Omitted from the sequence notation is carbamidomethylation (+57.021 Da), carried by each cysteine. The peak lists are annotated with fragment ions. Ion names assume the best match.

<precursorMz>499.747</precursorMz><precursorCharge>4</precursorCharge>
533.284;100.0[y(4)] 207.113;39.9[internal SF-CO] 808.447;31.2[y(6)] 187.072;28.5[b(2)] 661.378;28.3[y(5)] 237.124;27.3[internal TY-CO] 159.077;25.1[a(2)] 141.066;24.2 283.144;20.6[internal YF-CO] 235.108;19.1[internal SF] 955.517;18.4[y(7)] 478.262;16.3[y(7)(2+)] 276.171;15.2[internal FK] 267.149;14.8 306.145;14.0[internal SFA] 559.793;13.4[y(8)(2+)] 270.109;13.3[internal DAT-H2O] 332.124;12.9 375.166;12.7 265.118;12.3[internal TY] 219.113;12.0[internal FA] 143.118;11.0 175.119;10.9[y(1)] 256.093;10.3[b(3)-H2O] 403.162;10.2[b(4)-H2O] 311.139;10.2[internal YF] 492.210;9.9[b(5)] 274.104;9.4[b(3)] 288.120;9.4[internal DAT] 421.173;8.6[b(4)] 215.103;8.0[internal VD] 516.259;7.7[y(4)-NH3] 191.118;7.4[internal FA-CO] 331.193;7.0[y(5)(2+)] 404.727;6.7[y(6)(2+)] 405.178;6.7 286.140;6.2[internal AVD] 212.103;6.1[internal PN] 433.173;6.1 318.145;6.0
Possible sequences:
#1 ADSFAVDATYFFKPNFR [99%]
Calculated mass: 1994.9527 Da | Explained intensity: 86% | Cleavages seen: 10 of 16 | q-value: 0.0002 | Species: Vibrio anguillarum | Stretches of unproven order: A1-D2, V6-T9, P14-F16

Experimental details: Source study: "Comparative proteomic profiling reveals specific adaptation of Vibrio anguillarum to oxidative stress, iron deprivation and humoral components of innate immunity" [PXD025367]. Organism: Vibrio anguillarum. The peptides result from digestion with trypsin. Acquisition details: instrument Q Exactive, fragmentation HCD.